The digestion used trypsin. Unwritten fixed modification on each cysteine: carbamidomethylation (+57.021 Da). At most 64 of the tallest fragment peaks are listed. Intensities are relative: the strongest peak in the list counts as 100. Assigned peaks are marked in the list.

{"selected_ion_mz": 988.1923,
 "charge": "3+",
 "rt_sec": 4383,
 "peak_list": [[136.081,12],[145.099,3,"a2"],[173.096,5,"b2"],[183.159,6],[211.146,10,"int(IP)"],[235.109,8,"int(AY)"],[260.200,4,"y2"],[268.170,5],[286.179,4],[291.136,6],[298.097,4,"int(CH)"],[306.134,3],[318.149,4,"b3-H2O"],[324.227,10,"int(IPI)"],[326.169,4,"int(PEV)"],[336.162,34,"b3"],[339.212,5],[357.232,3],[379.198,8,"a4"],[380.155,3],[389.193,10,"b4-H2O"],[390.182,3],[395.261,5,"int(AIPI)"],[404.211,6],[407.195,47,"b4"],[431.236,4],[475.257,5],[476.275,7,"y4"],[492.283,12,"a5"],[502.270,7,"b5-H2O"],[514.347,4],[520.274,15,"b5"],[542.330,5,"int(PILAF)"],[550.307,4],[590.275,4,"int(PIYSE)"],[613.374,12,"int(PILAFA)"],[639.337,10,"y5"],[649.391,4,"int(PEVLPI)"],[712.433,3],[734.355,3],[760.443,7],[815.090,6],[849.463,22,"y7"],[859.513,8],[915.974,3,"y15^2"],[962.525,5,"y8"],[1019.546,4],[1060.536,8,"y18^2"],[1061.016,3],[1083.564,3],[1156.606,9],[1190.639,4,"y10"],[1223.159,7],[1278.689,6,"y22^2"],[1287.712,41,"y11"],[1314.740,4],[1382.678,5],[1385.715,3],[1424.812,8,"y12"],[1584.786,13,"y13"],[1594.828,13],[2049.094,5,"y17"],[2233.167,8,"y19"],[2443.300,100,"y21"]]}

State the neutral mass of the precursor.
2961.555 Da, obtained as 3 × (m/z − 1.00728).

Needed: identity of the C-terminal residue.
Lysine, symbol K.

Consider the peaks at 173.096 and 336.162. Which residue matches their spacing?
Peak-to-peak difference 163.066; matches tyrosine (Y), residue mass 163.063.

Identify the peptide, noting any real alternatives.
TAYAIPILAFAFVCHPEVLPIYSELK [0.99]

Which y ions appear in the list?
y2, y4, y5, y7, y8, y10, y11, y12, y13, y15, y17, y18, y19, y21 and y22.

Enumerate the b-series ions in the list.
b2, b3, b4 and b5.

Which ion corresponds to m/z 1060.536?
At m/z 1060.536: y18^2, corresponding to the last 18 residues (AFAFVCHPEVLPIYSELK), charge 2+.

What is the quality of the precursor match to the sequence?
Calculated m/z 988.1978 implies an error of -5.5 ppm.